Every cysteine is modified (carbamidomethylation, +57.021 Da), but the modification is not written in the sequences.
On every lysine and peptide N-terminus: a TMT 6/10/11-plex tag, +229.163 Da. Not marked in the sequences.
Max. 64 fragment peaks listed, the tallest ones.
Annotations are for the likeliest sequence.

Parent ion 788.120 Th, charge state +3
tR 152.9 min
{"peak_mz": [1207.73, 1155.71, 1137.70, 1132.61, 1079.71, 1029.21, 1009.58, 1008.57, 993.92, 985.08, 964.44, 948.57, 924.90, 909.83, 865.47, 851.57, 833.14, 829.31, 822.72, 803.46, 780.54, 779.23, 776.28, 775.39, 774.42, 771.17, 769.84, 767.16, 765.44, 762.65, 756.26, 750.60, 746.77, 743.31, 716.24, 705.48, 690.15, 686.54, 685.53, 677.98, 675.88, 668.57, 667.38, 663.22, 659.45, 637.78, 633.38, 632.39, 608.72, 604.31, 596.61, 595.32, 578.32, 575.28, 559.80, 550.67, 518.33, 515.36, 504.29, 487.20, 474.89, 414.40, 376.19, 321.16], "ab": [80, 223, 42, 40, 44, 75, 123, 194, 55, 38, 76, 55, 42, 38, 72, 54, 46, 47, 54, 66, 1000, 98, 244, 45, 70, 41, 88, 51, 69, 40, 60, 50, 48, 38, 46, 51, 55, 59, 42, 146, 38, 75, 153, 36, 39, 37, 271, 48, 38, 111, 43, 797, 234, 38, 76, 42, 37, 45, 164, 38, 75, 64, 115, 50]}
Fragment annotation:
y1 +K 376.19
y2 +Q 504.29
y3 +E 633.38
y6 +N(deam)LF 1008.57
y7 +F 1155.71
y7^2+ 578.32
b2 +AL 414.40
b5 +PGV 667.38
b8 +IPA 948.57
b9^2+ +S 518.33
b11 +TA 1207.73
b11^2+ 604.31
b12^2+ +F 677.98
b15^2+ +N(deam)LF 865.47
y7-H2O 1137.70
b11-H2O^2+ 595.32
b6 or y4 780.54
b5 iso1 668.57
y6 iso1 1009.58
Peptide call: ALPGVIPASTAFN(deam)LFEQK 95%
Mods: deamidation on N13; Elemental formula: C105[13C]8H178N22[15N]2O30; Calculated monoisotopic mass: 2361.3350 Da; Backbone bonds with an ion: 9 of 17; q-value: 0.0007; Protein match: Citrate lyase alpha chain (PAPYR_9652, A0ABQ8U7X2); Protein's organism: Paratrimastix pyriformis; Measured neutral mass: 2361.338 Da; Residues whose order the peaks leave open: A1-L2, P3-V5, I6-A8, T10-A11, N13-F15

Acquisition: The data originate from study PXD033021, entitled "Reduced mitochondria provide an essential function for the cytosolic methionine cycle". Sampled organism(s): Paratrimastix pyriformis. Conditions of this sample: material: cells; tmt channels: differential centrifugation subcellular fractions (LOPIT). Digested with trypsin. MS2 spectra: CID, acquired on Orbitrap Fusion. Low-resolution MS/MS; allow 0.5 m/z on fragment masses.